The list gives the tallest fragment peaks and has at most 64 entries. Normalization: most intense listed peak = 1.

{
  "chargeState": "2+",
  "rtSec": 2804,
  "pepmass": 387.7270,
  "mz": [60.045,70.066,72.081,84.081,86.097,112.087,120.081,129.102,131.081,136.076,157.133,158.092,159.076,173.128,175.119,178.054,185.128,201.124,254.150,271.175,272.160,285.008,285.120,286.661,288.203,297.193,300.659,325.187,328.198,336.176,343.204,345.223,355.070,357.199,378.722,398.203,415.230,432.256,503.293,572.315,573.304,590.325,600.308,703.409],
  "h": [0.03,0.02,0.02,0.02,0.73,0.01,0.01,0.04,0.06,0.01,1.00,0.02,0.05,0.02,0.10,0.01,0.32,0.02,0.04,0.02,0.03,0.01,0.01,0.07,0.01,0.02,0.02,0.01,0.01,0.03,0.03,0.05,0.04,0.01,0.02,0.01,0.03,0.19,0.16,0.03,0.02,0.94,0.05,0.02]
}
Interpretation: ALSASGLR
How sure: high, 99%
Modifications: none | Intensity explained: 92% | Termini: one end was not made by the enzyme | Residues the ladder does not order: none
Interpreted peaks:
* 175.119 = y1
* 288.203 = y2
* 345.223 = y3
* 432.256 = y4
* 503.293 = y5
* 590.325 = y6
* 703.409 = y7
* 185.128 = b2
* 272.160 = b3
* 158.092 = y1-NH3
* 271.175 = y2-NH3
* 328.198 = y3-NH3
* 415.230 = y4-NH3
* 572.315 = y6-H2O
* 573.304 = y6-NH3
* 286.661 = y6-H2O^2+
* 254.150 = b3-H2O
* 325.187 = b4-H2O
* 157.133 = a2
* 378.722 = precursor-H2O^2+
* 131.081 = int(SA-CO)
* 159.076 = int(SA)
* 173.128 = int(LS-CO)
* 201.124 = int(LS)
* 60.045 = S immonium
* 86.097 = L/I immonium
* 112.087 = R-NH3 immonium

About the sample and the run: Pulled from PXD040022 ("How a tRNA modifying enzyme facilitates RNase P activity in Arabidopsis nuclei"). The sample comes from Nicotiana benthamiana. Sample conditions: material: leaves; extract: immunoprecipitation. The proteins had been digested by trypsin. Note that the instrument was Q Exactive.